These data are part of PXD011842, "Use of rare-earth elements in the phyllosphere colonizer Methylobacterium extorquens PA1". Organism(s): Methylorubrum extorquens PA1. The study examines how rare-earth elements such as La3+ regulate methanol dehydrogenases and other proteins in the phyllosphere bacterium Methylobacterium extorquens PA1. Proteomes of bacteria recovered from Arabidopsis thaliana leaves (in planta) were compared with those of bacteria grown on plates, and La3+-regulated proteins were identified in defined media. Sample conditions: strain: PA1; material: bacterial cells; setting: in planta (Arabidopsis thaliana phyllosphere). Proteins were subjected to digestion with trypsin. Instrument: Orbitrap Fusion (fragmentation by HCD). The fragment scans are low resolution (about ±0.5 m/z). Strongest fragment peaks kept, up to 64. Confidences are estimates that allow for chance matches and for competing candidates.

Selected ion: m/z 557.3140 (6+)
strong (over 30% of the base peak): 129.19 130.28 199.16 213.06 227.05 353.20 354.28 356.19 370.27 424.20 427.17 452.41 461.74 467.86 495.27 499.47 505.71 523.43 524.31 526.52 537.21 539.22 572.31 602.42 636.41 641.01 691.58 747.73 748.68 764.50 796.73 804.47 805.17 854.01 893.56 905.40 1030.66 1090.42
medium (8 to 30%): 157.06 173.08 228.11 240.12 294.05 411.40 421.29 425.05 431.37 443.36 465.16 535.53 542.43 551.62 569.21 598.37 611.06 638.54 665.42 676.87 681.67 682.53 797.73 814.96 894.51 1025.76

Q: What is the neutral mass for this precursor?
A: Result 3337.840 Da; calc: (m/z − 1.00728) × 6.

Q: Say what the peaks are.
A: 893.56 -> y9; 1030.66 -> y10; 691.58 -> y13^2; 854.01 -> y16^2; 1025.76 -> y19^2; 1090.42 -> y20^2; 452.41 -> b5; 523.43 -> b6; 636.41 -> b7; 764.50 -> b9; 129.19 -> y1-18; 894.51 -> y9 13C

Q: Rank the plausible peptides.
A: VPAALALAGVAPEEIETVLLTHLHPDHAGGLVK (confident, 99%)

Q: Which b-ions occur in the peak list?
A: b5, b6, b7 and b9.

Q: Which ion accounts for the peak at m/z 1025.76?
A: At m/z 1025.76: y19^2, corresponding to the last 19 residues (IETVLLTHLHPDHAGGLVK), charge 2+.